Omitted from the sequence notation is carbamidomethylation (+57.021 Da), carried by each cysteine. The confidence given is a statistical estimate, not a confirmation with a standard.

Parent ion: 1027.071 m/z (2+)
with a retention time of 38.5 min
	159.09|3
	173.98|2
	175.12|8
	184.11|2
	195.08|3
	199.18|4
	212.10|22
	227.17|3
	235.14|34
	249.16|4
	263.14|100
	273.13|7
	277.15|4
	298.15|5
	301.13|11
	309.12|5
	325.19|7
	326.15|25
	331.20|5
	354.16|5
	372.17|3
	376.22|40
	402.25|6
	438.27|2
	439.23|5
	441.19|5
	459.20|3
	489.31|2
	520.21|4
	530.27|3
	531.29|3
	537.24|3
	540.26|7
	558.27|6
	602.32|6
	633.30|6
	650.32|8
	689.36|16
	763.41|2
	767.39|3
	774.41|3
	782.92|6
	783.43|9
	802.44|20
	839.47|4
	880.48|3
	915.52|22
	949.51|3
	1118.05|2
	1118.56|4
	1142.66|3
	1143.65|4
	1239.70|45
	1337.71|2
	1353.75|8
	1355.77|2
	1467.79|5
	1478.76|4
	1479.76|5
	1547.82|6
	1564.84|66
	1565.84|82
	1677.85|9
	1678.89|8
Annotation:
175.12: y1
402.25: y3
531.29: y4
602.32: y5
689.36: y6
802.44: y7
915.52: y8
1142.66: y10
1239.70: y11
1353.75: y12
1467.79: y13
1564.84: y14
782.92: y14++
839.47: y15++
263.14: b2
376.22: b3
489.31: b4
1547.82: y14-NH3
774.41: y14-NH3++
235.14: a2
184.11: PN-CO internal
199.18: IL-CO internal
212.10: PN internal
227.17: IL internal
249.16: YI-CO internal
277.15: YI internal
325.19: LPN internal
326.15: PNN internal
438.27: ILPN internal
439.23: LPNN internal
537.24: PNNPN internal
650.32: PNNPNI internal
783.43: y14++ iso1
1143.65: y10 iso1
1565.84: y14 iso1
Possible identities:
1. VYILPNNPNIILSAEQVR (confidence 99%)
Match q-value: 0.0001
Protein match: DAK2 domain protein (COPRO5265_0277, B5Y797)
Stretches of unproven order: V1-Y2, N9-I10, Q16-V17

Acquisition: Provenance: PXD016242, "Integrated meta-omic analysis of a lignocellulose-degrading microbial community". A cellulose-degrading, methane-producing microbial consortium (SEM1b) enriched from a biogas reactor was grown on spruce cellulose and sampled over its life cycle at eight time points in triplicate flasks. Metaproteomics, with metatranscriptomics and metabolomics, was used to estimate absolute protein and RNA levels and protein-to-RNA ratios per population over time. Recorded for this sample: organism: SEM1b microbial consortium (Ruminiclostridium thermocellum, Coprothermobacter proteolyticus, Methanothermobacter thermautotrophicus and others); material: cells from culture; medium: spruce cellulose medium; time: 18 h. Proteolysis: trypsin. The peptide ions were fragmented by HCD; the mass spectrometer was Q Exactive.